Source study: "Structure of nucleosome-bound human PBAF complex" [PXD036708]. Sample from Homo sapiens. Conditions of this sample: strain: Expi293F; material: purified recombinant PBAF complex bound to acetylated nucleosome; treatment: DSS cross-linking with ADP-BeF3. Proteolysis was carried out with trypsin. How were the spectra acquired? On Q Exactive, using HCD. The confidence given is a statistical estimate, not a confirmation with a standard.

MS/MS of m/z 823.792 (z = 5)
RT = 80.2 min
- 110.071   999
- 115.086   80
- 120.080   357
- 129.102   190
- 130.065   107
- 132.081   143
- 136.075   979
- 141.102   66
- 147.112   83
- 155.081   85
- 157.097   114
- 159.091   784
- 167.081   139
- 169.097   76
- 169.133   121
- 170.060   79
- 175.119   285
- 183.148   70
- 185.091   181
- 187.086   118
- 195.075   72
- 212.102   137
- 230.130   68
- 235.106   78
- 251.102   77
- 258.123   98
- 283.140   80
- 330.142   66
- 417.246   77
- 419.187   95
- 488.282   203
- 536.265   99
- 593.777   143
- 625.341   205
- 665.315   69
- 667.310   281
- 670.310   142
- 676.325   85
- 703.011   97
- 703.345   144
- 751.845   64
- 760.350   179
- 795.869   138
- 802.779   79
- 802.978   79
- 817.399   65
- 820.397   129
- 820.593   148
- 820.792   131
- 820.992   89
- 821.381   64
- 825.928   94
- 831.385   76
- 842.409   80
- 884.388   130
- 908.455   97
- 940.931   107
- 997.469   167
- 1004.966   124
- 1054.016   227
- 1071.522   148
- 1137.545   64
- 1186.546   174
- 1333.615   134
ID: NPDLHEDNVTEQTHHIIIPSYAAWFDYN[Ammonia-loss]SVHAIER
Posterior probability: 0.40
Lower-ranked matches: another sequence or form, probability 0.60
What each peak is:
y(1)	175.119
y(3)	417.246
y(4)	488.282
y(5)	625.341
y(8)	908.455
y(9)	1071.522
y(9)(2+)	536.265
y(10)	1186.546
y(10)(2+)	593.777
y(11)	1333.615
y(11)(2+)	667.310
y(12)(2+)	760.350
y(13)(2+)	795.869
y(14)(2+)	831.385
y(17)(2+)	1004.966
y(17)(3+)	670.310
b(2)	212.102
b(15)(2+)	884.388
b(16)(2+)	940.931
b(17)(2+)	997.469
b(17)(3+)	665.315
b(18)(2+)	1054.016
b(18)(3+)	703.011
b(22)(3+)	842.409
b(2)-NH3	195.075
b(20)-NH3(2+)	1137.545
internal PS-CO	157.097
internal PS-H2O	167.081
internal PS	185.091
internal AW-CO	230.130
internal YA	235.106
internal SY	251.102
internal AW	258.123
H immonium	110.071
F immonium	120.080
Y immonium	136.075
W immonium	159.091
b(18)(3+) M+1	703.345